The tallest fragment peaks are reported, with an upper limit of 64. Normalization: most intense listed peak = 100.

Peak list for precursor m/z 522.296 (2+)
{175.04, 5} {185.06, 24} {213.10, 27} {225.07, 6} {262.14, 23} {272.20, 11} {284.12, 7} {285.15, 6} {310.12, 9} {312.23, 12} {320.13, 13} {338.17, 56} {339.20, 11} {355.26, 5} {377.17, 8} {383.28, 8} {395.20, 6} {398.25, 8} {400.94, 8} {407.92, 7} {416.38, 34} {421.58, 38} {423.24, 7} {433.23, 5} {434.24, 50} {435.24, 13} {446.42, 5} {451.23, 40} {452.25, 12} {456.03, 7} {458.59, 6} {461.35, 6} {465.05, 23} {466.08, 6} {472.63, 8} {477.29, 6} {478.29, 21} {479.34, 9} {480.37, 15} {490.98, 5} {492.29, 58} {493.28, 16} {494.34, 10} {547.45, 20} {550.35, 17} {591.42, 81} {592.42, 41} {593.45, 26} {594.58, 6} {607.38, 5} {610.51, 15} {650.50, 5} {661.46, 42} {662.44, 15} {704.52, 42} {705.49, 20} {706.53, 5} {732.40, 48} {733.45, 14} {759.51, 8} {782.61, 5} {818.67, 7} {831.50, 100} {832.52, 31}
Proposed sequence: LVVANIGDSR 99%
Mods: none
Calculated monoisotopic mass: 1042.5771 Da
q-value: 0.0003
Residues whose order the peaks leave open: L1-V2
Ions assigned: y8 = 831.50; y4 = 434.24; y7 = 732.40; y6 = 661.46; y8^2+ = 416.38; y8 iso1 = 832.52; b2 = 213.10; a2 = 185.06; y2 = 262.14; y5 = 547.45; y6 iso1 = 662.44; b6 = 610.51; b5-NH3 = 480.37; y7 iso1 = 733.45; y4 iso1 = 435.24; b3 = 312.23; y3 = 377.17; b4 = 383.28; b8 = 782.61; y1 = 175.04; b7-NH3 = 650.50; a4 = 355.26

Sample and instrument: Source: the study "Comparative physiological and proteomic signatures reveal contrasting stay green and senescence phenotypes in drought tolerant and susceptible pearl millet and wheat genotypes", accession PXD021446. The study's record names Triticum aestivum and [Pennisetum] glaucum subsp. monodii. Sample conditions: extract: total protein, SDS-PAGE pre-fractionated, in-gel tryptic digest. Peptides were generated by digestion with trypsin. For these measurements the instrument was LTQ Orbitrap Elite and fragmentation was done by CID. Expect fragment mass errors of up to 0.5 m/z.